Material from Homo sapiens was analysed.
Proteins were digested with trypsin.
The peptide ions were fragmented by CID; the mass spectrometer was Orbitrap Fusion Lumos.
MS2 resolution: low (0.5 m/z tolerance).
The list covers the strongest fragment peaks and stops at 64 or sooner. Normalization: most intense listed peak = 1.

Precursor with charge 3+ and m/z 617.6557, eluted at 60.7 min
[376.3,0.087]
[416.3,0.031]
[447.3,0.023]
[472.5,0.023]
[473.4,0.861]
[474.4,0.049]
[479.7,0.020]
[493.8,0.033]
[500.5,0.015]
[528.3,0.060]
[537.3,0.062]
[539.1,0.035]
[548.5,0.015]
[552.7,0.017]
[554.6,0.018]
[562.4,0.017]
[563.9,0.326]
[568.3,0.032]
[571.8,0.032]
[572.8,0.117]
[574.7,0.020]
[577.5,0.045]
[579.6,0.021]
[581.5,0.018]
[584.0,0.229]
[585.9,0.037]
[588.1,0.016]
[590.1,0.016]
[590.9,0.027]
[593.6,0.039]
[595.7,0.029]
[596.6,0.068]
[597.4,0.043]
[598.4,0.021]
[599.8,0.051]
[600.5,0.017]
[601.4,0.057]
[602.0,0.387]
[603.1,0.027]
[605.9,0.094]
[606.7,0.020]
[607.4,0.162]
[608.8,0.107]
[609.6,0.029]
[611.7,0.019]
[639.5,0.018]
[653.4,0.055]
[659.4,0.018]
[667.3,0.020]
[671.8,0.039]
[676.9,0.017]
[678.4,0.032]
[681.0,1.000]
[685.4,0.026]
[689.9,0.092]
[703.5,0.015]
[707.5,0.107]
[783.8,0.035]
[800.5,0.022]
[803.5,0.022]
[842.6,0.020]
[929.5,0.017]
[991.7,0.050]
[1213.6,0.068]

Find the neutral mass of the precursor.
It comes to 1849.945 Da, via (m/z − 1.00728) × 3.

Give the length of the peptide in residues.
14 residues long.

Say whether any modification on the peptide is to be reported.
Yes. On the peptide: a TMT 6/10/11-plex tag on the N-terminus and a TMT 6/10/11-plex tag on K14.

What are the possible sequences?
(tmt)-GEPGTEEGSASFPK(tmt)
Conf.: confident, 99%

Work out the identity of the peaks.
376.3: y1, 416.3: b2, 473.4: y2, 474.4: y2 isotope, 493.8: b8^2+, 537.3: b9^2+, 563.9: b10-H2O^2+, 572.8: b10^2+, 590.9: y9^2+, 607.4: b11-H2O^2+, 653.4: b5-H2O, 681.0: b12-H2O^2+, 689.9: b12^2+, 707.5: y4, 800.5: b6, 929.5: b7, 1213.6: b11-H2O

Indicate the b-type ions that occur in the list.
b2, b6, b7, b8, b9, b10 and b12.